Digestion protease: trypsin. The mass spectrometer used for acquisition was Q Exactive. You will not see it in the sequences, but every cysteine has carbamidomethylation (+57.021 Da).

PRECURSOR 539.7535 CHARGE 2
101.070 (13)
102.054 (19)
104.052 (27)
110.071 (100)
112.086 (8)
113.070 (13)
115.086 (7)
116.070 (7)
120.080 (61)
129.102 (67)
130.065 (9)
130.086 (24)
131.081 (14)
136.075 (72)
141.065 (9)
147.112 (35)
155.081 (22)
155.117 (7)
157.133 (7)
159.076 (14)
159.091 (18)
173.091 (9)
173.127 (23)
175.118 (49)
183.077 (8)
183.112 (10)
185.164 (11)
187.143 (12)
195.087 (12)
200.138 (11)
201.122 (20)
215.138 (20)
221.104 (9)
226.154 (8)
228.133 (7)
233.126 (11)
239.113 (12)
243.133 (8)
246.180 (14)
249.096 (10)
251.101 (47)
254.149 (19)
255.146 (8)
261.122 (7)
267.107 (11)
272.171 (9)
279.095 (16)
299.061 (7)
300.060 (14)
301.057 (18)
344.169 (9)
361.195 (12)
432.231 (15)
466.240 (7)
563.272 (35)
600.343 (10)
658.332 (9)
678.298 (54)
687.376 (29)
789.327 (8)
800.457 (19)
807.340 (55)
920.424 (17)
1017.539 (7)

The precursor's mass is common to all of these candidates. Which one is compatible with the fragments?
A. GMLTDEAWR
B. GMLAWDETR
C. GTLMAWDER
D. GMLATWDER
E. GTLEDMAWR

The answer is E.

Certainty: very high
What each peak is:
| m/z | ion |
|---|---|
| 102.054 | imm. E |
| 104.052 | imm. M |
| 112.086 | imm. R-NH3 |
| 131.081 | a2 |
| 141.065 | b2-H2O |
| 159.076 | b2 |
| 159.091 | imm. W |
| 175.118 | y1 |
| 254.149 | b3-H2O |
| 344.169 | y2-NH3 |
| 361.195 | y2 |
| 432.231 | y3 |
| 563.272 | y4 |
| 678.298 | y5 |
| 789.327 | y6-H2O |
| 807.340 | y6 |
| 920.424 | y7 |